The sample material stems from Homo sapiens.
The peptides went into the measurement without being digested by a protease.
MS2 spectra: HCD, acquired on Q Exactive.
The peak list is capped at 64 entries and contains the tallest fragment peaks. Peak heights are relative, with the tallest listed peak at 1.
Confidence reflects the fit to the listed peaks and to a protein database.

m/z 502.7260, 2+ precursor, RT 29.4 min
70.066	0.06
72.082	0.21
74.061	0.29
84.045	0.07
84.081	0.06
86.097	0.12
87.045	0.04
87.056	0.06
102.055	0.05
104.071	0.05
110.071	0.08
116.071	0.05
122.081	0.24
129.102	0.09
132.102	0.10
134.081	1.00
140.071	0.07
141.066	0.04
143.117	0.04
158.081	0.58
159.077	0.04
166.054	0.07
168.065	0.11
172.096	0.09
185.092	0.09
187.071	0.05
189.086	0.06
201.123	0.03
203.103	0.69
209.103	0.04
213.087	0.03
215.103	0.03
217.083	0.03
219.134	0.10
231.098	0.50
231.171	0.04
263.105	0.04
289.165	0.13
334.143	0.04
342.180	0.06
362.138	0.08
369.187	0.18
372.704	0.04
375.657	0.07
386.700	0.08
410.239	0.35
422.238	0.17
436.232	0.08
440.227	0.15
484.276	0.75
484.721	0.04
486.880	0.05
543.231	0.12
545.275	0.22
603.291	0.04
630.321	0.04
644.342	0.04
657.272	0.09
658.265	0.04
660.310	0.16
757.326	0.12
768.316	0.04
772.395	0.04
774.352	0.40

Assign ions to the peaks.
369.19 (y3 +HNV) | 440.23 (y4 +A) | 603.29 (y5 +Y) | 660.31 (y6 +G) | 774.35 (y7 +N) | 231.10 (b2 +TE) | 215.10 (y2-NH3) | 757.33 (y7-NH3) | 213.09 (b2-H2O) | 74.06 (a1) | 203.10 (a2) | 72.08 (imm(V)) | 84.05 (imm(E-H2O)) | 87.06 (imm(N)) | 102.06 (imm(E)) | 110.07 (imm(H))

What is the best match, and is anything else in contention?
1) TENGYAHNV	0.99

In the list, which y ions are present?
y3, y4, y5, y6 and y7.

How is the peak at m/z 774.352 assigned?
The peak at m/z 774.352 belongs to y7, i.e. the last 7 residues (NGYAHNV), charge 1+.